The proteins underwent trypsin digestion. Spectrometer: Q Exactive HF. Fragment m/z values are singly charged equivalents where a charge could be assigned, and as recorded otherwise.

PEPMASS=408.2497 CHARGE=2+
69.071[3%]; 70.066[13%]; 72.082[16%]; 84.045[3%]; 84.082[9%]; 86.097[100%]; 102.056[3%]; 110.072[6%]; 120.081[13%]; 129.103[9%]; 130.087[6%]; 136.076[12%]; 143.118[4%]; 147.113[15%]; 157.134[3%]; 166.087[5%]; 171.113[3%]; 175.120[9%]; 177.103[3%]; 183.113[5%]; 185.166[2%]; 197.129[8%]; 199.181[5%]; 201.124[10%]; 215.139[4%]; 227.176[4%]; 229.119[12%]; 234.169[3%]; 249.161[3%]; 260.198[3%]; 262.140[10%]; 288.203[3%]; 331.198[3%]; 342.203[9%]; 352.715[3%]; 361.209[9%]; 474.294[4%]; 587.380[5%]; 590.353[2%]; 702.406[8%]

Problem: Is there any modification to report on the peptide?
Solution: None.

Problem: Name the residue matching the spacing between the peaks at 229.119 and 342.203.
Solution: gap=113.084; residue=leucine or isoleucine (L/I); residue mass=113.084

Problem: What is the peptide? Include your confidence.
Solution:
#1 IDLLVDK	very strong

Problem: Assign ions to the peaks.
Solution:
72.082 → Imm-V
84.082 → Imm-K-NH3
86.097 → Imm-L/I
129.103 → y1-H2O+
130.087 → y1-NH3+
147.113 → y1+
199.181 → int(LL-CO)
201.124 → a2+
227.176 → int(LL)
229.119 → b2+
262.140 → y2+
342.203 → b3+
361.209 → y3+
474.294 → y4+
587.380 → y5+
702.406 → y6+